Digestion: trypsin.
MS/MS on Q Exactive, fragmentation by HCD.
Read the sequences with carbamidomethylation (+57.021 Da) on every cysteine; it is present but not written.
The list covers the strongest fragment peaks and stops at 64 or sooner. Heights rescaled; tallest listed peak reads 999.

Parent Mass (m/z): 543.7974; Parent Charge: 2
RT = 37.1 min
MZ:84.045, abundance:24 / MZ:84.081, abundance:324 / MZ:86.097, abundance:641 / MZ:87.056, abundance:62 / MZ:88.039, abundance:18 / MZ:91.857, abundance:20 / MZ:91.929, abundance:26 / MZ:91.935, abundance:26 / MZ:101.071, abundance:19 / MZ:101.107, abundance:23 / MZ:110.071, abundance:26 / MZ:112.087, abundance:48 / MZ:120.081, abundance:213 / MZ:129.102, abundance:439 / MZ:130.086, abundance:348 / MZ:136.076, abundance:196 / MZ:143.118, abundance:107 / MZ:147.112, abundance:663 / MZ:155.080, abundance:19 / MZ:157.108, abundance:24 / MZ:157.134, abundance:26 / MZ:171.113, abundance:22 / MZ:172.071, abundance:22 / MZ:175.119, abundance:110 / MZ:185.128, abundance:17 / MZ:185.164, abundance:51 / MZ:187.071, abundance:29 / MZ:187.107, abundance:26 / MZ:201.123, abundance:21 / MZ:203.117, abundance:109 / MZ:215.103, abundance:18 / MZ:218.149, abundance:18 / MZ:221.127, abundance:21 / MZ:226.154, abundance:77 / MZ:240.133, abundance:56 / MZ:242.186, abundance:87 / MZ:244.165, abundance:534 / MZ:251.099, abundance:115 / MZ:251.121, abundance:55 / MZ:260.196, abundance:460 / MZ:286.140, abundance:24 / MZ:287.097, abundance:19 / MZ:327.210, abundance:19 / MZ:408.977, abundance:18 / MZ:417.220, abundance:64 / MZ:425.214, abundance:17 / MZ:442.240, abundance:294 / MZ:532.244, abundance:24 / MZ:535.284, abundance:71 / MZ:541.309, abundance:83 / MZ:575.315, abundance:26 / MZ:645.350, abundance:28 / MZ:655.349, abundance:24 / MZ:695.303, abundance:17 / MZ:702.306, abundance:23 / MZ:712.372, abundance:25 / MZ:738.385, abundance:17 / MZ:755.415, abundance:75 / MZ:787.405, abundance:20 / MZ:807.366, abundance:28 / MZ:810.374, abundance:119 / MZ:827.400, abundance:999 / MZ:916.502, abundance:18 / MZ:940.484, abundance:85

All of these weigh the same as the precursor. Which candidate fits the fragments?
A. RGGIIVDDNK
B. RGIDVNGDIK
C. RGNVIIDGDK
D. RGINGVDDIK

Answer B: RGIDVNGDIK.

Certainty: 0.99
Interpreted peaks: K-17 immonium at 84.081, L/I immonium at 86.097, N immonium at 87.056, D immonium at 88.039, K immonium at 101.107, R-17 immonium at 112.087, y1-18 at 129.102, y1-17 at 130.086, internal-GI-28 at 143.118, y1 at 147.112, internal-GI at 171.113, internal-NG at 172.071, internal-DV-28 at 187.107, internal-DV at 215.103, y2-18 at 242.186, y2 at 260.196, internal-GID at 286.140, internal-NGD at 287.097, b3 at 327.210, b4-17 at 425.214, b4 at 442.240, precursor-17^2 at 535.284, b5 at 541.309, y6 at 645.350, b6 at 655.349, b7 at 712.372, b8-17 at 810.374, b8 at 827.400, b9 at 940.484